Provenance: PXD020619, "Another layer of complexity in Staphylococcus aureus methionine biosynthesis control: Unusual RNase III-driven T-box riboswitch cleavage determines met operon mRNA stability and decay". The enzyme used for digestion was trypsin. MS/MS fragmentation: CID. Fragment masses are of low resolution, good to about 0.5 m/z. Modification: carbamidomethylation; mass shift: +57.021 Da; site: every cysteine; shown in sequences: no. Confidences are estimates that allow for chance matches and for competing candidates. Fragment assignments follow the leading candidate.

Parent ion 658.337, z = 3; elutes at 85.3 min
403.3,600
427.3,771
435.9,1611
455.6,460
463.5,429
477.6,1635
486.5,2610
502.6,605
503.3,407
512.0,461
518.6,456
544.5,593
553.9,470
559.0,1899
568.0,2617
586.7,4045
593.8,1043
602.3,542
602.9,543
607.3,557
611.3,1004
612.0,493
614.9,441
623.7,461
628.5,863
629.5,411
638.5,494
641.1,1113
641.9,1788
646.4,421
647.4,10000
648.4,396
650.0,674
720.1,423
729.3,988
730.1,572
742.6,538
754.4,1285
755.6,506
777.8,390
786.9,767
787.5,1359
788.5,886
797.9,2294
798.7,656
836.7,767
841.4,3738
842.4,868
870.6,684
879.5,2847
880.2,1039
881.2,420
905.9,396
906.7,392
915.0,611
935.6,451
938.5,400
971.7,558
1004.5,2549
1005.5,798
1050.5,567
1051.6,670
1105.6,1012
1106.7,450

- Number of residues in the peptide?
  It has 16 residues.

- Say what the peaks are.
  y7 787.5
y12++ 729.3
y12+++ 486.5
y13++ +H 797.9
y14++ +Y 879.5
y14+++ 586.7
b5 646.4
b8 +QYL 1050.5
b9++ +K(+8) 593.8
y7 iso1 788.5

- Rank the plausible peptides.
  SEYHEQYLK(+8)DAVLSFK(+8)
Estimated probability: 99%

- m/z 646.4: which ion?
  m/z 646.4 is b5: the first 5 residues (SEYHE), charge 1+.